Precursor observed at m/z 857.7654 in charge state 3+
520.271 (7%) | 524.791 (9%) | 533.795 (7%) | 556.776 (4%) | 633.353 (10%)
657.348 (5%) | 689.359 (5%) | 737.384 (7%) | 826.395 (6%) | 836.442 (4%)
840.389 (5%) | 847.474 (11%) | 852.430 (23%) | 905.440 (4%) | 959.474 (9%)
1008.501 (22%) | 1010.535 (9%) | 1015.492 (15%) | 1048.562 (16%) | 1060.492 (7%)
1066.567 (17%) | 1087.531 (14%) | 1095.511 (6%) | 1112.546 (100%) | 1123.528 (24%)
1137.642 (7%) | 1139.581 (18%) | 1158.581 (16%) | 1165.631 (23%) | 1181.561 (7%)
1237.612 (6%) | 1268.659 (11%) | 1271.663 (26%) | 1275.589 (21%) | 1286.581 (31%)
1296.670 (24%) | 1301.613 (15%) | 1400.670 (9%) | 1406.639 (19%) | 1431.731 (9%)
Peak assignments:
  852.43 y(6)
  1015.49 y(7)
  1112.55 y(8)
  556.78 y(8)²⁺
  1406.64 y(10)
  1237.61 y(20)²⁺
  533.80 b(10)²⁺
  1095.51 y(8)-NH3
  1048.56 b(10)-H2O
  524.79 b(10)-H2O²⁺
Rank 1: PIAIRPTSETVMYPYYSQWIR, 0.90
PTMs: none | Molecular formula: C120H179N29O32S | Matched intensity: 35% | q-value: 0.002 | Order not shown by the fragments: I2-T10, M12-Y13, Y16-R21

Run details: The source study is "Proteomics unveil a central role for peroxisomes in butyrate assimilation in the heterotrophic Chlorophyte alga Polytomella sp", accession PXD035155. Sample species: Polytomella sp. SAG 198.80. The study asks which metabolic pathways let the non-photosynthetic green alga Polytomella sp. assimilate butyrate, a volatile fatty acid found in dark fermentation effluents. Cells were grown on acetate or butyrate at 1 gC/L, sampled in exponential phase and compared by label-free quantitative proteomics, with three biological replicates per carbon source. The sample: strain: SAG 198.80; material: cells; medium: HAP medium with acetate (1 gC/L); time: exponential growth phase. Digested with trypsin. Mass spectrometer used: Q Exactive HF.